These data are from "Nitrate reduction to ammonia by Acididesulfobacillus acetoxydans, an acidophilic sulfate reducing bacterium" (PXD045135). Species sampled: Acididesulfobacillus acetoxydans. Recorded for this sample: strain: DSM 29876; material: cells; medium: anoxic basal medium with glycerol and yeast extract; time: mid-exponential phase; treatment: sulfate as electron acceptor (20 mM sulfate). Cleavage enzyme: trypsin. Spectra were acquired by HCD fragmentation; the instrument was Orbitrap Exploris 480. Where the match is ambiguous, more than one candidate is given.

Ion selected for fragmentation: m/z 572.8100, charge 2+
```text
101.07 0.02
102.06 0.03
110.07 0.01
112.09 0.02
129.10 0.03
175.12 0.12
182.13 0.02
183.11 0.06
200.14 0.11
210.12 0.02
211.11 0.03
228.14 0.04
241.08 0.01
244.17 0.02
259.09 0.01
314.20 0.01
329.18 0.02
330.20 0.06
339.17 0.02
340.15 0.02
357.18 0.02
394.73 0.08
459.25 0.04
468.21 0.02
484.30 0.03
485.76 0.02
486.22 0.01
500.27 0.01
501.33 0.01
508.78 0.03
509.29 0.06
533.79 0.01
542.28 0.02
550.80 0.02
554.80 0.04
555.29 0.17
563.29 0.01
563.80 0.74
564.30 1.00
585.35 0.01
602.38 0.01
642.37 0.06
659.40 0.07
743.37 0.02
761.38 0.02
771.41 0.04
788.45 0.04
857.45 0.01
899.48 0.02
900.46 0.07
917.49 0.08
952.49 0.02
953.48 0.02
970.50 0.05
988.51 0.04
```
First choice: QVEEGTAVRR (almost certain)
Calculated mass: 1143.5996 Da
Intensity explained: 84%
Bonds covered: 7 of 9
Source protein: Transcriptional repressor NrdR (nrdR, A0A8S0WEE0)
Observed mass: 1143.605 Da
What each peak is: 101.07 [a1], 102.06 [immonium E], 112.09 [immonium R-NH3], 175.12 [y1], 200.14 [a2], 210.12 [b2-H2O], 211.11 [b2-NH3], 228.14 [b2], 241.08 [internal-EE-H2O], 259.09 [internal-EE], 314.20 [y2-NH3], 329.18 [a3], 330.20 [y6^2], 339.17 [b3-H2O], 340.15 [b3-NH3], 357.18 [b3], 394.73 [y7^2], 459.25 [y8^2], 468.21 [b4-H2O], 484.30 [y4-NH3], 485.76 [b9^2], 486.22 [b4], 500.27 [y9-NH3^2], 501.33 [y4], 508.78 [y9^2], 563.80 [prec-H2O^2], 564.30 [prec-NH3^2], 585.35 [y5-NH3], 602.38 [y5], 642.37 [y6-NH3], 659.40 [y6], 771.41 [y7-NH3], 788.45 [y7], 899.48 [y8-H2O], 900.46 [y8-NH3], 917.49 [y8], 952.49 [b9-H2O], 953.48 [b9-NH3], 970.50 [b9]